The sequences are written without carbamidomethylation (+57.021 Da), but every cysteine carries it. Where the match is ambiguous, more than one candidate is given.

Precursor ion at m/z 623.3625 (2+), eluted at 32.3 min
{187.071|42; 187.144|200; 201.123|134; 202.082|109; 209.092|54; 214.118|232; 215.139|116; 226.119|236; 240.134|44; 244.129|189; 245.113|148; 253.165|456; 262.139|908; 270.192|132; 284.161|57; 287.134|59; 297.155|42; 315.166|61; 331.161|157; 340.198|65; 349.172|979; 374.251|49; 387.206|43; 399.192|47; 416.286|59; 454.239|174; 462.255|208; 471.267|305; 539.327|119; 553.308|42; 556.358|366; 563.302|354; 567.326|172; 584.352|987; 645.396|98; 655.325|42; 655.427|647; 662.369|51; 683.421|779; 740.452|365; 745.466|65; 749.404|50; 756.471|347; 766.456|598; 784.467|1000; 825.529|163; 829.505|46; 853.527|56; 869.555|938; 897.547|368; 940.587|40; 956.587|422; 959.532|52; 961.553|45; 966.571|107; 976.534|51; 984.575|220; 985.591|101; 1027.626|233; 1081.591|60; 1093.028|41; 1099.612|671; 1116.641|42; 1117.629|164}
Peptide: LRSNLVTLSDK [0.99]
Molecular formula: C53H96N16O18
Explained intensity: 82%
Taxon: Leishmania mexicana
Measured neutral mass: 1244.710 Da
Assigned peaks: 784.467 b7 | 584.352 b5 | 349.172 y3 | 869.555 a8 | 262.139 y2 | 683.421 b6 | 1099.612 b10 | 655.427 a6 | 766.456 b7-18 | 253.165 b2-17 | 956.587 a9 | 897.547 b8 | 556.358 a5 | 563.302 y5 | 756.471 a7 | 471.267 b4 | 984.575 b9 | 462.255 y4 | 187.144 internal-TL-28 | 244.129 y2-18 | 454.239 b4-17 | 567.326 b5-17 | 331.161 y3-18 | 245.113 y2-17 | 201.123 internal-VT | 270.192 b2 | 215.139 internal-TL | 202.082 internal-SN | 966.571 b9-18 | 340.198 b3-17 | 315.166 internal-SNL | 1081.591 b10-18 | 976.534 y9 | 662.369 y6 | 297.155 internal-SNL-18

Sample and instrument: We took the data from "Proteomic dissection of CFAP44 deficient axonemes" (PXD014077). Biological source: Leishmania mexicana MHOM/GT/2001/U1103. For digestion, trypsin was used. The measurements used Q Exactive as the mass spectrometer and HCD for fragmentation.